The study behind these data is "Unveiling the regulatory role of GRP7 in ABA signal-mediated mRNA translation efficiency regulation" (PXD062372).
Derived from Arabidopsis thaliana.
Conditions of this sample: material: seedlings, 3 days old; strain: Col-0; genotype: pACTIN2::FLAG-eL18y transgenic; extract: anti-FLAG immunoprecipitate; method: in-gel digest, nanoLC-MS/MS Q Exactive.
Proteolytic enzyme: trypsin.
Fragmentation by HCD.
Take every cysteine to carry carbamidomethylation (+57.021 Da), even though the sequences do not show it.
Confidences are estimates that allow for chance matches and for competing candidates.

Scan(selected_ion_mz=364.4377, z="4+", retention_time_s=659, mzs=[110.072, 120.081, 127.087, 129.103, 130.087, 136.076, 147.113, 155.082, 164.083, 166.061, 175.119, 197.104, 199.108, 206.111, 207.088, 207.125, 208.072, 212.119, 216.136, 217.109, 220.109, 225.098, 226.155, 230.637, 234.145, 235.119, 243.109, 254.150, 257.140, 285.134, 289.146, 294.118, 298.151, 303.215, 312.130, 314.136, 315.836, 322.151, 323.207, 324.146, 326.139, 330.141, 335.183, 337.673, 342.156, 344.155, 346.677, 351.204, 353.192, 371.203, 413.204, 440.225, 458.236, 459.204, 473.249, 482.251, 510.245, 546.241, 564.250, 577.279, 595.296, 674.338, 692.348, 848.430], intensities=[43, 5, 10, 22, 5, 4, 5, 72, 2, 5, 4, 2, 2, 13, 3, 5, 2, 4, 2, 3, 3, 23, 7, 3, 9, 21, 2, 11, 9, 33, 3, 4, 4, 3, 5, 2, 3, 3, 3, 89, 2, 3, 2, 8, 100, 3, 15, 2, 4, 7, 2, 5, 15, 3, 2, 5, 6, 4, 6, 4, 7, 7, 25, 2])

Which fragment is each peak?
y1 +K (147.113) | y2 +S (234.145) | y3 +H (371.203) | y4 +S (458.236) | y5 +H (595.296) | y5++ (298.151) | y6 +P (692.348) | y6++ (346.677) | y8 +GV (848.430) | y9++ +P (473.249) | y9+++ (315.836) | b2 +HF (285.134) | b3 +G (342.156) | b4++ +P (220.109) | b5 +A (510.245) | y1-H2O (129.103) | y1-NH3 (130.087) | y2-H2O (216.136) | y3-H2O (353.192) | y4-H2O (440.225) | y5-H2O (577.279) | y5-H2O++ (289.146) | y6-H2O (674.338) | y6-H2O++ (337.673) | b3-H2O (324.146) | a2 (257.140) | a5 (482.251) | GP-CO internal (127.087) | GP internal (155.082) | HS-CO internal (197.104) | HS-H2O internal (207.088) | PH-CO internal (207.125) | HS internal (225.098) | PH internal (235.119) | PGV internal (254.150) | SHS-H2O internal (294.118) | SHS internal (312.130) | PHS internal (322.151) | PGVP internal (351.204) | PHSHS internal (546.241) | immonium H (110.072) | immonium F (120.081)

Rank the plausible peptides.
HFGPAPGVPHSHSK (0.99)

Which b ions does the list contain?
b2, b3, b4 and b5.

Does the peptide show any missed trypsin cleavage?
No site was missed.

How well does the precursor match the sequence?
Compared with the calculated m/z (364.4376), the error amounts to +0.1 ppm.

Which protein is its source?
Large ribosomal subunit protein eL18y (RPL18B, P42791), residues 150 to 163 (shared; other genes: 1).